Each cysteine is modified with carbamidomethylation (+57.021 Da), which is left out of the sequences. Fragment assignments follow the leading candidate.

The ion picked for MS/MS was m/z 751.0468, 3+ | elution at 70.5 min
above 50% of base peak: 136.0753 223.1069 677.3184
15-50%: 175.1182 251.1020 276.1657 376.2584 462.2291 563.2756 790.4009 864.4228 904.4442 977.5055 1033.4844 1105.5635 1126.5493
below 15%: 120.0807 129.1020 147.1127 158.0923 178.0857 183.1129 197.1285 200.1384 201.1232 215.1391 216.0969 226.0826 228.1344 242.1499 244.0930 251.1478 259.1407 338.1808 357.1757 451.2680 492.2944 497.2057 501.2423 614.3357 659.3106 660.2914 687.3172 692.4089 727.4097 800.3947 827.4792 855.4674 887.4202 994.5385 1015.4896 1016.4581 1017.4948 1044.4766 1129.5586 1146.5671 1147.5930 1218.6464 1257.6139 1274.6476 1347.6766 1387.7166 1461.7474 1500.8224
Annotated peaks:
175.12,y1 +R
276.17,y2 +T
462.23,y4 +GE
563.28,y5 +T
677.32,y6 +N
790.40,y7 +I
904.44,y8 +N
1033.48,y9 +E
1146.57,y10 +L
1387.72,y12 +LQ
251.10,b2 +SY
864.42,b7
977.51,b8 +L
1105.56,b9 +Q
1218.65,b10 +L
158.09,y1-NH3
259.14,y2-NH3
659.31,y6-H2O
660.29,y6-NH3
887.42,y8-NH3
1016.46,y9-NH3
497.21,b4-H2O
223.11,a2
183.11,int(TV-H2O)
200.14,int(NI-CO)
201.12,int(TV)
216.10,int(NT)
226.08,int(EN-H2O)
228.13,int(NI)
242.15,int(LQ)
244.09,int(EN)
251.15,int(HL)
338.18,int(TVH)
357.18,int(LEN)
451.27,int(TVHL)
492.29,int(HLLQ)
501.24,int(YTVH)
136.08,Imm-Y
What it could be:
1. SYYTVHLLQLENINTGETR (0.99)
Modified residues: none
Share of listed intensity explained: 77%
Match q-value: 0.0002
From protein: Tyrosine-protein phosphatase non-receptor type 2 (Ptpn2, Q06180)
Position in protein: 152-170
Organism: Mus musculus
Residues whose order the peaks leave open: S1-Y2, Y3-L7, G16-E17

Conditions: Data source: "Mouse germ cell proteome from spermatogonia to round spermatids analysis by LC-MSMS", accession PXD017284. Sampled organism(s): Mus musculus. Recorded for this sample: material: male germ cells; fraction: fraction 4. Proteolysis: trypsin. Peptides were fragmented with HCD and the spectra were recorded on Q Exactive HF.